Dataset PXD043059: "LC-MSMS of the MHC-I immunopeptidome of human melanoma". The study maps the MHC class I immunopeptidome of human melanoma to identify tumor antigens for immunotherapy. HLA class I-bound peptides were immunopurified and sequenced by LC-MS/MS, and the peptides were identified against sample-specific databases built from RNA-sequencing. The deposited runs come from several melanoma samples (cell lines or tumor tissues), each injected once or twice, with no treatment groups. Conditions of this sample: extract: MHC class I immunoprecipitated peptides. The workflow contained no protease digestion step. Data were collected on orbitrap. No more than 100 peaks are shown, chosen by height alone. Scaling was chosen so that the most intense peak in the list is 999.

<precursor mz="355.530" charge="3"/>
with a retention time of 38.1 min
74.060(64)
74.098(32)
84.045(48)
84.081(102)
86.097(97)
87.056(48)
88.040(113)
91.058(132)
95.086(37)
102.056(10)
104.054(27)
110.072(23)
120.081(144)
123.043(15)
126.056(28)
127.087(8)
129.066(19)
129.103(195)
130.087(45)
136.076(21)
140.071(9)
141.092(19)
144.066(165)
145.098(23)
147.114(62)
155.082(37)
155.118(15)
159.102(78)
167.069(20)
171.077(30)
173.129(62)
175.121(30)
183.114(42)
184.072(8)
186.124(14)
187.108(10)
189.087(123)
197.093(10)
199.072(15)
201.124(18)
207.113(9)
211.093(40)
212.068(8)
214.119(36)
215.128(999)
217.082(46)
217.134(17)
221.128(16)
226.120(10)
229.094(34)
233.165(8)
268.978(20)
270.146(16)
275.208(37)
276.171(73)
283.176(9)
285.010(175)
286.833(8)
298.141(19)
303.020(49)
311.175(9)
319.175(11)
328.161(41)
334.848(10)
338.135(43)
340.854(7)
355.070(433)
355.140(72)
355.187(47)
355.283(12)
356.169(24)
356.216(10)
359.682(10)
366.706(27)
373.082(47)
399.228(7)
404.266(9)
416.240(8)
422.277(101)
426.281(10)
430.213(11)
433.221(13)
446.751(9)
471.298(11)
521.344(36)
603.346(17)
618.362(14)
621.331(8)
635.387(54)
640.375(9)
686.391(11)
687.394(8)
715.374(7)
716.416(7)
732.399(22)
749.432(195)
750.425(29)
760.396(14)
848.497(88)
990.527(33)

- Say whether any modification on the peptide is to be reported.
  No reportable modification.

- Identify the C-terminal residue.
  Lysine, i.e. K.

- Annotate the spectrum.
  147.114 -> y1, 74.060 -> y1²⁺, 275.208 -> y2, 422.277 -> y3, 521.344 -> y4, 635.387 -> y5, 749.432 -> y6, 848.497 -> y7, 217.082 -> b2, 129.103 -> y1-H2O, 130.087 -> y1-NH3, 404.266 -> y3-H2O, 618.362 -> y5-NH3, 732.399 -> y6-NH3, 366.706 -> y6-NH3²⁺, 416.240 -> y7-NH3²⁺, 199.072 -> b2-H2O, 298.141 -> b3-H2O, 88.040 -> a1, 189.087 -> a2, 328.161 -> int(VNN), 84.081 -> immonium K-NH3, 87.056 -> immonium N, 120.081 -> immonium F

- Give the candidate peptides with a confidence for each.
  DTVNNVFKK
Certainty: high